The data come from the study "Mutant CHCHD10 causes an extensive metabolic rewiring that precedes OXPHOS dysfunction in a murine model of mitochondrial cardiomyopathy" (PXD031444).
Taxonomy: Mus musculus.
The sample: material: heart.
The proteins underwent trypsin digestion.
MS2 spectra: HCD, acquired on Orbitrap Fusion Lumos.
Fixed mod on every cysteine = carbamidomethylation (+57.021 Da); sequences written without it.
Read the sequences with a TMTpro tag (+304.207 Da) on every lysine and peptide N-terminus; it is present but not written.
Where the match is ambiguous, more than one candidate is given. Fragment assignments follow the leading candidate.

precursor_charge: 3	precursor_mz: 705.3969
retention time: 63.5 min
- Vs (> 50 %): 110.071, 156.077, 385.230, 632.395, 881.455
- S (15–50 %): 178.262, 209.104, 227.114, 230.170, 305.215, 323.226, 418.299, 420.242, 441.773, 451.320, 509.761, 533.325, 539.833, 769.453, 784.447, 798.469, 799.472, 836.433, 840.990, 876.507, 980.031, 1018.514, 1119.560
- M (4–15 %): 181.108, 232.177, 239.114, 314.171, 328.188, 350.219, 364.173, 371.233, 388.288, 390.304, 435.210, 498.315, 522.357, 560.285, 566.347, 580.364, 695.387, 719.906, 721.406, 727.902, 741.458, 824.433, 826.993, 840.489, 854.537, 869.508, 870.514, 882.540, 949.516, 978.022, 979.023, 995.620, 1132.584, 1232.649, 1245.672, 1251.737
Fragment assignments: 110.071 (imm. H) | 385.230 (b4++) | 632.395 (b3+) | 881.455 (y5+) | 420.242 (b1+) | 769.453 (b4+) | 509.761 (y6++) | 305.215 (cleaved tag) | 1018.514 (y6+) | 441.773 (b5++) | 539.833 (b7-H2O++) | 533.325 (b2+) | 1119.560 (y7+) | 566.347 (y2+) | 882.540 (b5+) | 995.620 (b6+) | 695.387 (y3+) | 560.285 (y7++) | 824.433 (y4+) | 1232.649 (y8+) | 741.458 (a4+) | 239.114 (int. TH) | 350.219 (int. LVH) | 854.537 (a5+) | 498.315 (b6++)
Likeliest peptide: N(deam)LVHIITHGEEKD
Match probability: 99%
PTMs: deamidation on N1; Calculated monoisotopic mass: 2113.1665 Da; Intensity explained: 50%; Bond coverage: 11 of 12; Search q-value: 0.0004; Protein's organism: Mus musculus